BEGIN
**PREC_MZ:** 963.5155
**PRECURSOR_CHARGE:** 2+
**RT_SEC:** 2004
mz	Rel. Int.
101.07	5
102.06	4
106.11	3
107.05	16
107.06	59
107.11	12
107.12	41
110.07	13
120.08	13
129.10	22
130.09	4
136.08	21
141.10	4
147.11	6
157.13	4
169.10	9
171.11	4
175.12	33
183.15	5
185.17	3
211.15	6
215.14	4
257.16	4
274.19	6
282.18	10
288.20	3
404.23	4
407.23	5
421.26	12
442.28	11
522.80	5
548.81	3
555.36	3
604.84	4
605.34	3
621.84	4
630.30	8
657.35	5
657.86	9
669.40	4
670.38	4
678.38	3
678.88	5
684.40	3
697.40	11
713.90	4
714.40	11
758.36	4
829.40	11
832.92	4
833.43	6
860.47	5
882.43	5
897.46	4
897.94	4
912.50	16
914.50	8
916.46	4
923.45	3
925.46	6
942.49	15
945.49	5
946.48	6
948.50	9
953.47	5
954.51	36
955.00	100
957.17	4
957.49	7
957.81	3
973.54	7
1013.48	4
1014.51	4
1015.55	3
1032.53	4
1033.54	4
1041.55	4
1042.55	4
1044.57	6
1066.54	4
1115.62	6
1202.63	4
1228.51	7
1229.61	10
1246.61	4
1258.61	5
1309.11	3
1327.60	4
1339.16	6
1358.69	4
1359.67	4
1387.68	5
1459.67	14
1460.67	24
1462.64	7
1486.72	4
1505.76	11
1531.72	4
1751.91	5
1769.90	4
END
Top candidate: RVALQEYLAASSSEFVR
Probability correct: 0.99
Mass error: +8.2 ppm
Taxon: Nitratidesulfovibrio vulgaris
Observed mass: 1925.016 Da
Interpreted peaks: 175.12 = y(1), 274.19 = y(2), 421.26 = y(3), 882.43 = y(8), 953.47 = y(9), 1066.54 = y(10), 1229.61 = y(11), 1358.69 = y(12), 1486.72 = y(13), 1769.90 = y(16), 697.40 = b(6), 860.47 = b(7), 973.54 = b(8), 1044.57 = b(9), 522.80 = b(9)++, 1115.62 = b(10), 1505.76 = b(14), 1751.91 = b(16), 257.16 = y(2)-NH3, 404.23 = y(3)-NH3, 1359.67 = b(13)-NH3, 954.51 = prec-H2O++, 955.00 = prec-NH3++, 101.07 = Q immonium, 102.06 = E immonium, 120.08 = F immonium, 136.08 = Y immonium

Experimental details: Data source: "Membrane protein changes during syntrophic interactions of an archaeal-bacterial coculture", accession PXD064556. Species in the dataset: Nitratidesulfovibrio vulgaris str. Hildenborough and Methanococcus maripaludis S2. Recorded for this sample: material: whole cells; medium: CCMA medium, anaerobic, 37 °C; time: stationary phase. Protease used: trypsin. MS/MS on Orbitrap Exploris 480, fragmentation by HCD.